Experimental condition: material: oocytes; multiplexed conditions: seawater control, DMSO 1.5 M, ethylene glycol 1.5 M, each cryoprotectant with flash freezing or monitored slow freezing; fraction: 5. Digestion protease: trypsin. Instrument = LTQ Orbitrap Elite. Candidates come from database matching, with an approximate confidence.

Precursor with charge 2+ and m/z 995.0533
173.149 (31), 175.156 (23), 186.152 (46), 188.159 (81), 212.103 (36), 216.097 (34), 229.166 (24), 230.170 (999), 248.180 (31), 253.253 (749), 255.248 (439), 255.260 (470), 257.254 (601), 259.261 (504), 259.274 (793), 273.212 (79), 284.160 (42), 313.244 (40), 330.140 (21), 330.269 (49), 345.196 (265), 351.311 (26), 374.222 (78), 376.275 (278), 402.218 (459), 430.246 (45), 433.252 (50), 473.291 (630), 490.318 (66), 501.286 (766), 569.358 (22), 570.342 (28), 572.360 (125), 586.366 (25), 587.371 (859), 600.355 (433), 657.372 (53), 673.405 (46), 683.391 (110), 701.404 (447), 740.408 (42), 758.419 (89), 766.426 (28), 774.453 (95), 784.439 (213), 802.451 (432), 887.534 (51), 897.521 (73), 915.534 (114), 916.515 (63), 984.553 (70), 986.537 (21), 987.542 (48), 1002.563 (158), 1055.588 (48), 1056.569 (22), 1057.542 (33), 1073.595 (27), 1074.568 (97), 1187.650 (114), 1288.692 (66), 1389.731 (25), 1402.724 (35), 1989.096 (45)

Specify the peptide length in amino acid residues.
Residues: 15.

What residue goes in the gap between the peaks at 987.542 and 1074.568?
Delta = 87.026; match: serine (S) (residue mass 87.032).

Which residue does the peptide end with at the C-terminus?
Lysine, K.

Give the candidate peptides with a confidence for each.
[TMT6plex]-N[Deamidated]GVVTTISANTNPNK[TMT6plex]
Estimated confidence: very strong

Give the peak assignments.
212.10 internal-NP | 216.10 internal-NT | 230.17 whole tag | 330.14 internal-NTN | 345.20 b_1 | 374.22 a_2 | 376.28 y_1 | 402.22 b_2 | 473.29 a_3 | 490.32 y_2 | 501.29 b_3 | 569.36 y_3-H2O | 570.34 y_3-NH3 | 572.36 a_4 | 587.37 y_3 | 600.36 b_4 | 673.41 a_5 | 683.39 b_5-H2O | 701.40 b_5 | 774.45 a_6 | 784.44 b_6-H2O | 802.45 b_6 | 887.53 a_7 | 897.52 b_7-H2O | 915.53 b_7 | 984.55 b_8-H2O | 986.54 prec-NH3^2 | 987.54 y_7 | 1002.56 b_8 | 1055.59 b_9-H2O | 1056.57 b_9-NH3 | 1057.54 y_8-NH3 | 1073.60 b_9 | 1074.57 y_8 | 1187.65 b_10 | 1288.69 b_11 | 1402.72 b_12 | 1989.10 prec

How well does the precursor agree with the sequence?
Calculated m/z: 995.0545; error: -1.2 ppm.